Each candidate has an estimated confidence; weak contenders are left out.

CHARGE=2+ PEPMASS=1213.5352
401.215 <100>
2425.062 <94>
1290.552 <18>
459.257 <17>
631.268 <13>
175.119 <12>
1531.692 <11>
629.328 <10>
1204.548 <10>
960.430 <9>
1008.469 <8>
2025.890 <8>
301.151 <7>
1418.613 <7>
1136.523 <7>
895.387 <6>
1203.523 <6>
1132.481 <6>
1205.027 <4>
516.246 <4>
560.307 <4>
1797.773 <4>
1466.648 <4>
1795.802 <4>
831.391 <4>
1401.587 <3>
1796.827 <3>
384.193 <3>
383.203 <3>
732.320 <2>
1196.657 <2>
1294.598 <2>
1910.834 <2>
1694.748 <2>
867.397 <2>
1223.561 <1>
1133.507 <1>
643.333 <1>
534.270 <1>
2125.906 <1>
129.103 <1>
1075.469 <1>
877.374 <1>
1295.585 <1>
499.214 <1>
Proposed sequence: KGDSQDTYLQSAGDESDLDPER
Estimated probability: 0.99
Mods: none; Formula: C98H152N28O44; Calculated mass: 2425.0517 Da; Precursor mass error: +1.7 ppm; Explained intensity: 69%; Cleavages seen: 16 of 21; Precursor neutral mass: 2425.056 Da
Peak identities: 175.119 = y(1) | 301.151 = b(3) | 383.203 = y(3)-H2O | 384.193 = y(3)-NH3 | 401.215 = y(3) | 499.214 = b(5)-NH3 | 516.246 = b(5) | 629.328 = y(5) | 631.268 = b(6) | 732.320 = b(7) | 831.391 = y(7) | 877.374 = b(8)-H2O | 895.387 = b(8) | 960.430 = y(8) | 1008.469 = b(9) | 1075.469 = y(9) | 1132.481 = y(10) | 1136.523 = b(10) | 1203.523 = y(11) | 1204.548 = p-H2O²⁺ | 1205.027 = p-NH3²⁺ | 1223.561 = b(11) | 1290.552 = y(12) | 1294.598 = b(12) | 1401.587 = y(13)-NH3 | 1418.613 = y(13) | 1466.648 = b(14) | 1531.692 = y(14) | 1694.748 = y(15) | 1795.802 = y(16) | 1797.773 = b(17) | 1910.834 = b(18) | 2025.890 = b(19) | 2125.906 = y(19)

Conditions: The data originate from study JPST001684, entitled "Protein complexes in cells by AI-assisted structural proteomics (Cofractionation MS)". organism=Bacillus subtilis subsp. subtilis str. 168. Experimental condition: strain: 168. Proteins were digested with trypsin. MS instrument: Q Exactive.